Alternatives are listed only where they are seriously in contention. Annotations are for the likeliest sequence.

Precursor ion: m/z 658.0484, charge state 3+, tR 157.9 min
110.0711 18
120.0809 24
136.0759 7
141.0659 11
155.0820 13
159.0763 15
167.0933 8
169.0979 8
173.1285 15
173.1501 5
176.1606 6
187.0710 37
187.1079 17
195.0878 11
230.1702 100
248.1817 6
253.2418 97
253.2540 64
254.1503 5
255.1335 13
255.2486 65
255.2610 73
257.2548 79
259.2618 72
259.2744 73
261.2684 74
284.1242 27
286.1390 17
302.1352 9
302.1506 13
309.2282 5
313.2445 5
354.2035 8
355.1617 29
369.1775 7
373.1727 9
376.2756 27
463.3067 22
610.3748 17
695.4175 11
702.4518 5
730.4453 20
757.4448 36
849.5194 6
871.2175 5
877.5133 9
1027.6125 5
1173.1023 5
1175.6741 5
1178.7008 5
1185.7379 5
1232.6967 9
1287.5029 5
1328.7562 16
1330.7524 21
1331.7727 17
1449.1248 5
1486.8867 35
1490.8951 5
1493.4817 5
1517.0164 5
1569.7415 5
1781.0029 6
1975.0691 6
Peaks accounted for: 376.2756 y(1), 463.3067 y(2), 610.3748 y(3), 757.4448 y(4), 1185.7379 y(6), 695.4175 y(8) 2+, 1486.8867 y(9), 187.0710 b(2), 286.1390 b(3), 373.1727 b(4), 355.1617 b(4)-H2O, 159.0763 a(2), 284.1242 int. DVS-H2O, 302.1352 int. DVS, 302.1506 int. PGF, 730.4453 int. PGFAK(tmt), 877.5133 int. PGFAK(tmt)F, 120.0809 F immonium, 230.1702 intact tag
Potential peptides: {"ADVSLPGFAK(tmt)FFSK(tmt)": "99%"}
Molecular formula: C89[13C]8H148N18[15N]2O23
Monoisotopic mass: 1971.1235 Da
Precursor error: -0.1 ppm
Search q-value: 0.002

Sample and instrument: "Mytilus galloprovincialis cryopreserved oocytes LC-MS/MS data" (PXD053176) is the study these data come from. Source species: Mytilus galloprovincialis. Sample conditions: material: oocytes; multiplexed conditions: seawater control, DMSO 1.5 M, ethylene glycol 1.5 M, each cryoprotectant with flash freezing or monitored slow freezing; fraction: 8. The digest was prepared with trypsin. Acquisition instrument: LTQ Orbitrap Elite.